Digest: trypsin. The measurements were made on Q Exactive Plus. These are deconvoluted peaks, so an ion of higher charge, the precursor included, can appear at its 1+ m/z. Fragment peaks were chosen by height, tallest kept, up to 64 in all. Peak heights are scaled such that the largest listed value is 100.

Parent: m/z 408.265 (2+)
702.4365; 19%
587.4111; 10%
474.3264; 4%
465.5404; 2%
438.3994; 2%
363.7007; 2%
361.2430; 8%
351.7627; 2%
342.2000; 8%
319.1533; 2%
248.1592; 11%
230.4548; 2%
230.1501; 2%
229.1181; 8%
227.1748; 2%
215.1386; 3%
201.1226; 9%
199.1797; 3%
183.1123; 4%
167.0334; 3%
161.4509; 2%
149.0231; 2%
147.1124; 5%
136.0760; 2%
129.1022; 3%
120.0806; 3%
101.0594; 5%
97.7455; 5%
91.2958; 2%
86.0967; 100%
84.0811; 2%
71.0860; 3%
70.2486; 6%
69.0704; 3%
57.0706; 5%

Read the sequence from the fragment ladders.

The 2+ precursor ion, m/z 408.265, has neutral mass 814.515 Da.

From a start of water plus a proton (19.018), the y ions read from the C-terminal end:
y1 147.1124: +128.0946 = K
y2 248.1592: +101.0468 = T
y3 361.2430: +113.0838 = L/I
y4 474.3264: +113.0834 = L/I
y5 587.4111: +113.0847 = L/I
y6 702.4365: +115.0254 = D
Beyond the last y ion, up to the whole peptide (MH+): 113.09 = L/I

b ions: N-terminus first, starting mass one proton (1.007):
b2 229.1181: +228.1108 = maybe D + L/I, or E + V, or M + P; order not shown
b3 342.2000: +113.0819 = L/I

Spectrum assigned to IDLLLTK (calc. 814.516 Da). Caveat: nothing in these steps tells L from I.

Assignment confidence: 0.99
Explained peaks:
immonium L/I 86.0967
y6 702.4365
y2 248.1592
y5 587.4111
a2 201.1226
y3 361.2430
b2 229.1181
b3 342.2000
y1 147.1124
y4 474.3264
int LL-28 199.1797
y1-18 129.1022
int LT 215.1386
int LL 227.1748
y2-18 230.1501
immonium K-17 84.0811